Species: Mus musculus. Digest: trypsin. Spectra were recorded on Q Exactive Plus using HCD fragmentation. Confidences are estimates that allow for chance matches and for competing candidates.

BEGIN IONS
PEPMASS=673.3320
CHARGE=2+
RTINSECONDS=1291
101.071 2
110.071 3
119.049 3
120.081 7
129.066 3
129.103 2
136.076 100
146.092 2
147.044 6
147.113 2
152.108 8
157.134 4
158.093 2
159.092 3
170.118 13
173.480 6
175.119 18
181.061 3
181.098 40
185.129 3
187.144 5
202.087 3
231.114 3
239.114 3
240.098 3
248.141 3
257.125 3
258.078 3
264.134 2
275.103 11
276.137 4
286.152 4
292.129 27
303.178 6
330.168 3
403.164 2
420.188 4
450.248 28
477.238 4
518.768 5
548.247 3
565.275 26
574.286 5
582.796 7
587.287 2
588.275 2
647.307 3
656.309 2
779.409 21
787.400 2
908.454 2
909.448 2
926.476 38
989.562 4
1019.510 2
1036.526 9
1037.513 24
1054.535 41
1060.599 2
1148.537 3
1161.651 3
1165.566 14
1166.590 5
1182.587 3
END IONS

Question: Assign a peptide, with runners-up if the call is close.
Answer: {"YQQFK[hydroxyisobutyryl]DFQR": 0.90}

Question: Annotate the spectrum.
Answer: {"136.076": "imm. Y", "1054.535": "y7", "926.476": "y6", "450.248": "y3", "292.129": "b2", "565.275": "y4", "1037.513": "y7-NH3", "779.409": "y5", "175.119": "y1", "1165.566": "y8-NH3", "275.103": "b2-NH3", "1036.526": "y7-H2O", "120.081": "imm. F", "582.796": "y8-H2O++", "303.178": "y2", "518.768": "y7-H2O++", "420.188": "b3", "276.137": "internal QF", "477.238": "internal FK[hydroxyisobutyryl]D", "286.152": "y2-NH3", "548.247": "y4-NH3", "1182.587": "y8", "257.125": "internal QQ", "248.141": "internal QF-CO", "330.168": "internal K[hydroxyisobutyryl]D", "264.134": "a2", "403.164": "b3-NH3", "158.093": "y1-NH3", "909.448": "y6-NH3", "101.071": "imm. Q"}